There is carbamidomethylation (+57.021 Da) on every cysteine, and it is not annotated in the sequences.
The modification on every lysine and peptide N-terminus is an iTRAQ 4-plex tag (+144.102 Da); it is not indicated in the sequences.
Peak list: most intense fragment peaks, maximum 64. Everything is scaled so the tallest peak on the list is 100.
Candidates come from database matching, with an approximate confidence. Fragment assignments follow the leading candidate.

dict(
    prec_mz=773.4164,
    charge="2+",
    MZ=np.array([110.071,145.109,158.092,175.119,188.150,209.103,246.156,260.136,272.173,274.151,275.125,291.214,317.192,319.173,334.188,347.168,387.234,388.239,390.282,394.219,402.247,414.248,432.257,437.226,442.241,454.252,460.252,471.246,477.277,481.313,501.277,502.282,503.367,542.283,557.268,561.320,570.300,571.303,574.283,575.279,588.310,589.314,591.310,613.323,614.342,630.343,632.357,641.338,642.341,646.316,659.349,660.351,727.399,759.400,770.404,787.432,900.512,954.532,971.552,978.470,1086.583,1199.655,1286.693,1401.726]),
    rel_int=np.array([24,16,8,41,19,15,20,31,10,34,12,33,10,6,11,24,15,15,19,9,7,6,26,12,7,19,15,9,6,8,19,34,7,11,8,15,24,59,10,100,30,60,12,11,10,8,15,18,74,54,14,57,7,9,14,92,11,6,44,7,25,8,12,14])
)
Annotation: 175.119 (y1), 246.156 (y2), 317.192 (y3), 454.252 (y4), 591.310 (y5), 787.432 (y7), 394.219 (y7++), 900.512 (y8), 971.552 (y9), 1086.583 (y10), 1199.655 (y11), 1286.693 (y12), 260.136 (b1), 347.168 (b2), 460.252 (b3), 575.279 (b4), 646.316 (b5), 759.400 (b6), 158.092 (y1-NH3), 437.226 (y4-NH3), 574.283 (y5-NH3), 770.404 (y7-NH3), 954.532 (y9-NH3), 442.241 (b3-H2O), 557.268 (b4-H2O), 319.173 (a2), 432.257 (a3), 209.103 (int(HA)), 275.125 (int(HH)), 334.188 (int(PVH)), 471.246 (int(PVHH)), 542.283 (int(PVHHA)), 613.323 (int(PVHHAA)), 110.071 (immonium H), 145.109 (tag ion)
Sequence: DSLDALPVHHAAR 99%
PTMs: only the fixed ones; Formula: C64[13C]3H108N21[15N]O20; Theoretical neutral mass: 1544.8181 Da; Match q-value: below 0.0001; Species: Mus musculus; Residues whose order the peaks leave open: P7-V8

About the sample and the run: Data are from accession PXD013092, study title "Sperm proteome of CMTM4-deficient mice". Sample organism: Mus musculus. Sample details: material: sperm; itraq mix: Cmtm4 knockout and wild type. Enzymatic digestion was performed using trypsin. Source instrument: Q Exactive.